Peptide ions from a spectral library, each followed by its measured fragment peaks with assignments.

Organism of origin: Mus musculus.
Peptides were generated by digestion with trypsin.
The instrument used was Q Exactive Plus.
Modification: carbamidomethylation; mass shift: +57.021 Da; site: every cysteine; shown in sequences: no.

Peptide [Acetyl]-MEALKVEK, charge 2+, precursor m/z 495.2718
70.066; 240
72.081; 278 V immonium
74.060; 40
84.045; 89 E-H2O immonium
84.081; 211 K-NH3 immonium
86.097; 999 L/I immonium
88.040; 24
98.060; 37
101.071; 105
102.055; 142 E immonium
104.053; 125 M immonium
109.065; 23
110.071; 153
120.081; 148
128.107; 34
129.102; 267 y1-H2O
130.086; 28 y1-NH3
136.076; 174
146.063; 141 a1
147.112; 183 y1
169.097; 32
169.133; 30
174.058; 42 b1
175.118; 97
178.086; 31
197.128; 76
199.180; 248
227.175; 233
234.146; 30
244.165; 31
249.159; 40
253.128; 37
279.119; 33
303.100; 36 b2
374.137; 44 b3
375.222; 27 y3
458.271; 31
487.223; 225 b4
509.894; 26
532.322; 32
616.400; 38 y5
650.284; 184
687.439; 74 y6
763.368; 143
816.477; 105 y7
Conf.: near certain, 99%